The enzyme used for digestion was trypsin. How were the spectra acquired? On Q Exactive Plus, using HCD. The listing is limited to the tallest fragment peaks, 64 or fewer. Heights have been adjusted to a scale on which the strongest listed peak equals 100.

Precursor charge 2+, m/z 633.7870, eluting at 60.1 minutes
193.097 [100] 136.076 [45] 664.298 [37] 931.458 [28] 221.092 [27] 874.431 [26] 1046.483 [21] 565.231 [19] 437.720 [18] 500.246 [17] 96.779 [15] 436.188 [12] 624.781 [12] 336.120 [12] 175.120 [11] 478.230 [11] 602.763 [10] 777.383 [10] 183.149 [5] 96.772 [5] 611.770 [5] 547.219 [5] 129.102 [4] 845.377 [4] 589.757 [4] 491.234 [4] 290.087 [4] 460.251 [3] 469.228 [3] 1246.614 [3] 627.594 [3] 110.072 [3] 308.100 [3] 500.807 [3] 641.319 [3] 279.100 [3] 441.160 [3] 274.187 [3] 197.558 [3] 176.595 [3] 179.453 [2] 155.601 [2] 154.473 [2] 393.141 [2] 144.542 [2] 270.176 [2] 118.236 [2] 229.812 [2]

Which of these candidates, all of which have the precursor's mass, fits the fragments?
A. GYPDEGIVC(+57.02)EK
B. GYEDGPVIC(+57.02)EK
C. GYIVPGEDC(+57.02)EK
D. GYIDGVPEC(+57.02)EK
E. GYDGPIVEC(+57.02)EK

Candidate E, GYDGPIVEC(+57.02)EK.

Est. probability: 99%
Fragment annotation: 129.102 -> y1-H2O, 136.076 -> imm Y, 193.097 -> a2, 221.092 -> b2, 279.100 -> int. YD, 336.120 -> b3, 393.141 -> b4, 436.188 -> y3, 437.720 -> y7²⁺, 547.219 -> y4-H2O, 565.231 -> y4, 624.781 -> precursor-H2O²⁺, 664.298 -> y5, 777.383 -> y6, 874.431 -> y7, 931.458 -> y8, 1046.483 -> y9